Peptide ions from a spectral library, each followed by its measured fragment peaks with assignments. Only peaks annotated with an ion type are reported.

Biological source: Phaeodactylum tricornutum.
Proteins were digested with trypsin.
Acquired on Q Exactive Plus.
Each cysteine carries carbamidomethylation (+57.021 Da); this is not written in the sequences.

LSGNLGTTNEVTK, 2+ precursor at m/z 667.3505
102.05: 17 [E immonium]; 129.10: 48 [y1-H2O+]; 130.09: 16 [y1-NH3+]; 147.11: 25 [y1+]; 173.13: 29 [a2+]; 183.11: 13 [b2-H2O+]; 201.12: 35 [b2+]; 240.13: 20 [b3-H2O+]
248.16: 25 [y2+]; 259.10: 28 [internal SGN]; 344.19: 14 [a4+]; 347.23: 10 [y3+]; 354.18: 9 [b4-H2O+]; 355.16: 10 [b4-NH3+]; 372.19: 31 [b4+]; 457.27: 11 [a5+]
485.27: 7 [b5+]; 691.36: 18 [y6+]; 792.41: 20 [y7+]; 849.42: 100 [y8+]; 962.51: 25 [y9+]; 1133.57: 17 [y11+]; 1220.60: 12 [y12+]
Confidence: almost certain, 99%

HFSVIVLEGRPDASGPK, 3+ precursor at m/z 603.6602
129.10: 100 [y1-H2O+]; 130.09: 21 [y1-NH3+]; 147.11: 37 [y1+]; 244.16: 17 [y2+]; 257.14: 55 [a2+]; 285.13: 48 [b2+]; 300.19: 13 [internal SVI]; 301.19: 9 [y3+]
442.73: 9 [y9++]; 459.26: 15 [y5+]; 613.33: 15 [y12++]; 669.87: 16 [y13++]; 671.34: 10 [y7+]; 719.40: 10 [y14++]; 762.92: 33 [y15++]; 836.46: 25 [y16++]
884.45: 12 [y9+]; 1013.50: 13 [y10+]; 1126.59: 22 [y11+]; 1225.66: 16 [y12+]
Confidence: almost certain, 99%

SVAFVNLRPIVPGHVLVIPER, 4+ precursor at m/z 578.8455
159.11: 100 [a2+]; 169.10: 7 [b2-H2O+]; 169.13: 2 [internal VP-CO]; 171.11: 2 [internal VA]; 175.12: 22 [y1+]; 183.15: 5 [internal PI-CO]; 185.16: 7 [internal IV-CO]; 187.11: 37 [b2+]
191.12: 10 [internal AF-CO]; 197.13: 5 [internal VP]; 211.14: 3 [internal PI]; 213.16: 2 [internal IV]; 219.11: 6 [internal AF]; 227.10: 2 [internal PE]; 240.13: 5 [b3-H2O+]; 258.14: 9 [b3+]
292.14: 10 [internal PGH]; 384.19: 10 [y3-NH3+]; 391.21: 5 [internal VPGH]; 401.21: 9 [y3+]; 481.79: 4 [y8++]; 504.29: 2 [b5+]; 514.30: 13 [y4+]; 558.83: 5 [y10++]
613.37: 24 [y5+]; 636.73: 2 [y17+++]; 709.43: 5 [y19+++]; 726.45: 63 [y6+]; 825.52: 31 [y7+]; 905.04: 5 [y16++]; 954.58: 4 [y17++]; 962.58: 2 [y8+]
1019.60: 6 [y9+]; 1116.65: 9 [y10+]
Confidence: almost certain, 99%

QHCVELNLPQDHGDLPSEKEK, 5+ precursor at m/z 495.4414
248.12: 28 [b2-H2O+]; 249.10: 42 [b2-NH3+]; 258.14: 27 [y2-H2O+]; 266.12: 19 [b2+]; 276.16: 15 [y2+]; 341.15: 30 [internal PQD]; 359.19: 40 [y6++]; 404.25: 21 [y3+]
408.14: 14 [b3-H2O+]; 409.13: 42 [b3-NH3+]; 426.16: 26 [b3+]; 489.23: 18 [b8-NH3++]; 507.22: 15 [b4-H2O+]; 508.19: 27 [b4-NH3+]; 515.29: 14 [y4-H2O+]; 525.22: 16 [b4+]
620.32: 43 [y5+]; 636.25: 19 [b5-H2O+]; 637.24: 37 [b5-NH3+]; 650.25: 54 [internal PQDHGD]; 654.26: 31 [b5+]; 683.32: 15 [y12-NH3++]; 699.37: 15 [y6-H2O+]; 717.38: 88 [y6+]
731.36: 17 [y13-H2O++]; 740.36: 100 [y13++]; 864.38: 17 [b7-NH3+]; 1002.50: 16 [y9+]
Confidence: almost certain, 99%

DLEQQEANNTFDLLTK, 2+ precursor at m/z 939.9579
129.10: 52 [y1-H2O+]; 130.09: 18 [y1-NH3+]; 147.11: 35 [y1+]; 158.09: 5 [internal AN-CO]; 186.09: 8 [internal AN]; 187.14: 8 [internal LT-CO]; 197.13: 11 [internal LT-H2O]; 201.12: 100 [a2+]
215.14: 10 [internal LT]; 229.12: 57 [b2+]; 230.11: 5 [internal EQ-CO]; 230.15: 10 [y2-H2O+]; 240.10: 61 [internal EQ-H2O]; 243.13: 12 [internal LE]; 248.16: 43 [y2+]; 257.12: 19 [internal QQ]
258.11: 38 [internal EQ]; 329.15: 4 [internal QEA]; 358.16: 28 [b3+]; 361.24: 33 [y3+]; 368.15: 16 [internal EQQ-H2O]; 386.16: 10 [internal EQQ]; 468.21: 5 [b4-H2O+]; 474.33: 29 [y4+]
486.22: 13 [b4+]; 589.35: 21 [y5+]; 614.27: 12 [b5+]; 736.42: 21 [y6+]; 743.32: 8 [b6+]; 752.37: 11 [y13-H2O++]; 837.47: 10 [y7+]; 951.51: 20 [y8+]
1048.52: 12 [y9-NH3+]; 1065.56: 31 [y9+]; 1136.59: 49 [y10+]; 1247.63: 8 [y11-H2O+]; 1265.63: 39 [y11+]; 1376.67: 24 [y12-NH3+]; 1393.69: 22 [y12+]; 1504.73: 4 [y13-NH3+]
Confidence: almost certain, 99%